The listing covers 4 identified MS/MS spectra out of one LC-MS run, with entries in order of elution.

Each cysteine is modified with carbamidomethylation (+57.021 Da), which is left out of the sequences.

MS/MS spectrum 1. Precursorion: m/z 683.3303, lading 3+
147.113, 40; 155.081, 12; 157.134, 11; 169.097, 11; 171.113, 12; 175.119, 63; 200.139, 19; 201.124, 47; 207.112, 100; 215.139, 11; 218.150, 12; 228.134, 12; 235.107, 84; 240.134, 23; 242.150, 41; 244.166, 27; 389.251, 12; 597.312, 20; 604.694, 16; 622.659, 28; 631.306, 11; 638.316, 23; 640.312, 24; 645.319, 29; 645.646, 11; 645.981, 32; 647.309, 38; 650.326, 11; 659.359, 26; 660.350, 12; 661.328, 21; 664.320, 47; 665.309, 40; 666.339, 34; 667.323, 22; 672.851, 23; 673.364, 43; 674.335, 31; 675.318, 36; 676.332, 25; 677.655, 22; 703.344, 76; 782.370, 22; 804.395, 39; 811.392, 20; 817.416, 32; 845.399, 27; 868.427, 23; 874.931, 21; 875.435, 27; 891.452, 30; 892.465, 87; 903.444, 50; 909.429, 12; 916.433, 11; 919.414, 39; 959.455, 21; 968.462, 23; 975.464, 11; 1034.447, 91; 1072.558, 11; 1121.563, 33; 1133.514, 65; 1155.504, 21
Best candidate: (+42.01)-AEGDEAARGQQPHQGLWR (prob. 90%)
Calculated monoisotopic mass: 2046.9620 Da
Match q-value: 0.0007
Labelled peaks:
y1+ 175.119
y5+ 659.359
y14++ 817.416
y15++ 874.931
y16++ 903.444
y17+++ 645.646
b11+ 1155.504
y17-NH3++ 959.455
parent-NH3+++ 677.655
y15++ iso1 875.435

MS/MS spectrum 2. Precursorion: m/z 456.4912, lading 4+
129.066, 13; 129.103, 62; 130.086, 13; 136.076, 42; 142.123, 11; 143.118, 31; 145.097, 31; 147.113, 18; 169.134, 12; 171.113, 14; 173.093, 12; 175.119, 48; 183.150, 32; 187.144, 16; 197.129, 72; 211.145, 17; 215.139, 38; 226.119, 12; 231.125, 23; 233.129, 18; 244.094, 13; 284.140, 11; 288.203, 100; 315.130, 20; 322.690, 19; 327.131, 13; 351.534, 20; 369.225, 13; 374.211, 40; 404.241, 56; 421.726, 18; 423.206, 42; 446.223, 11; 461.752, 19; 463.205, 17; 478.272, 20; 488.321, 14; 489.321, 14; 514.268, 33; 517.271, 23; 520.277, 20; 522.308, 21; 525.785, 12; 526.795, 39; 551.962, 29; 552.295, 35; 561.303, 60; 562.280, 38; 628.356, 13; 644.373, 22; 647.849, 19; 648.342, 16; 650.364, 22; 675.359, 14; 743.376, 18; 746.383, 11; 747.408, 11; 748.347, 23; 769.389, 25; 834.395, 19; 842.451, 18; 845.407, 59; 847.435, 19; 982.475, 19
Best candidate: ITADQALKHPWVCQR (prob. 99%)
Calculated monoisotopic mass: 1821.9308 Da
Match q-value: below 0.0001
Labelled peaks:
y1+ 175.119
y3+ 463.205
y4+ 562.280
y5+ 748.347
y6+ 845.407
y6++ 423.206
y7+ 982.475
y10++ 647.849
y12++ 769.389
b2+ 215.139
b2-H2O+ 197.129
a2+ 187.144
int. ADQ 315.130

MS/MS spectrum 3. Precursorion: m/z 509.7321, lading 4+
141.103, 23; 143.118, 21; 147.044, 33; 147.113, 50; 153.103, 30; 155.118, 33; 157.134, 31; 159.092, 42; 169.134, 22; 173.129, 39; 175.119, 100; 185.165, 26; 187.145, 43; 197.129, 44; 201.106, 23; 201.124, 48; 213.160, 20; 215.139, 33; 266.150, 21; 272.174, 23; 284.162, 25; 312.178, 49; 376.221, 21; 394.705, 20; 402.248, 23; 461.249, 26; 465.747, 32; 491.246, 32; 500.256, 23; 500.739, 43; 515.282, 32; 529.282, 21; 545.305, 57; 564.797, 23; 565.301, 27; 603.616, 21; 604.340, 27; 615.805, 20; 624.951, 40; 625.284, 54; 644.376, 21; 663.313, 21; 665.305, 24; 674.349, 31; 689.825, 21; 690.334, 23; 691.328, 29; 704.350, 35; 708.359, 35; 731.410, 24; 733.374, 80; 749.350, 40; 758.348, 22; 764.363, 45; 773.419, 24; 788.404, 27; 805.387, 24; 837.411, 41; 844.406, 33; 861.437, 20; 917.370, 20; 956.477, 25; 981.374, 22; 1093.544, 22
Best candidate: YPMEHGIVKDWNDM(+15.99)ER (prob. 90%)
Calculated monoisotopic mass: 2034.8928 Da
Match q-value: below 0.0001
Labelled peaks:
y1+ 175.119
y7+ 981.374
y11++ 689.825
y12++ 758.348
y15+++ 624.951
y7-CH4SO+ 917.370
y12-H2O++ 749.350
immonium W 159.092
y15+++ iso1 625.284

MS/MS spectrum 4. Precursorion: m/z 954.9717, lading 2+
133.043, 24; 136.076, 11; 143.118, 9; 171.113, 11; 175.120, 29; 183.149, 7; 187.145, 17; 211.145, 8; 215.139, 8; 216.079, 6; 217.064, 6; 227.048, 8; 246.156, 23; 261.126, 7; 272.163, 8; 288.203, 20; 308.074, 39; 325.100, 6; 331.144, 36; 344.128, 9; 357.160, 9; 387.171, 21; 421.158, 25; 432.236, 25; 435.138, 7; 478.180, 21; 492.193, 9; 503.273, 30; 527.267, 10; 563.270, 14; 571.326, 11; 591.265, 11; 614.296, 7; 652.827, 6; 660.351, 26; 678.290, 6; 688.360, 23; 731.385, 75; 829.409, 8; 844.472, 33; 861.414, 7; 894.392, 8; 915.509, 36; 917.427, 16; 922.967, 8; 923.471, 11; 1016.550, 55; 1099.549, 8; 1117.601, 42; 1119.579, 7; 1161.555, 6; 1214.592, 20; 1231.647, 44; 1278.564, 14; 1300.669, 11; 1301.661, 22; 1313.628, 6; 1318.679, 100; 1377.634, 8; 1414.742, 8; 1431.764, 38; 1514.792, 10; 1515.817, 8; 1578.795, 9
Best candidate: AVCM(+15.99)LSNTTAIVEAWAR (prob. 99%)
Calculated monoisotopic mass: 1907.9234 Da
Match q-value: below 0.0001
Labelled peaks:
y1+ 175.120
y2+ 246.156
y3+ 432.236
y4+ 503.273
y6+ 731.385
y7+ 844.472
y8+ 915.509
y9+ 1016.550
y10+ 1117.601
y11+ 1231.647
y12+ 1318.679
y13+ 1431.764
y14+ 1578.795
b2+ 171.113
b3+ 331.144
b4+ 478.180
b5+ 591.265
b6+ 678.290
y12-H2O+ 1300.669
y12-NH3+ 1301.661
y13-NH3+ 1414.742
y14-CH4SO+ 1514.792
b5-CH4SO+ 527.267
b6-CH4SO+ 614.296
a2+ 143.118
a5+ 563.270
parent-CH4SO++ 922.967
int. M(+15.99)L 261.126
int. CM(+15.99) 308.074
int. CM(+15.99)L 421.158
immonium C(cam) 133.043
parent-CH4SO++ iso1 923.471

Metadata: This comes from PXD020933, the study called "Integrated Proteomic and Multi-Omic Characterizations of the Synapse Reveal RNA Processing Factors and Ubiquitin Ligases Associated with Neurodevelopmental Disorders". Species in the dataset: Homo sapiens and Mus musculus. The study maps the composition of the excitatory synapse by proteomics of postsynaptic density (PSD) preparations from human iPSC-derived induced neurons and third-trimester fetal human cortex. It also maps the interactors of the neurodevelopmental disorder proteins CUL3 and DDX3X by immunoprecipitation from adult mouse cortex, with IgG as control. Recorded for this sample: strain: hiPSC-derived induced neurons; material: induced neurons; time: 3 weeks; extract: postsynaptic density fraction. Proteins were subjected to digestion with trypsin. These are HCD spectra acquired on Q Exactive.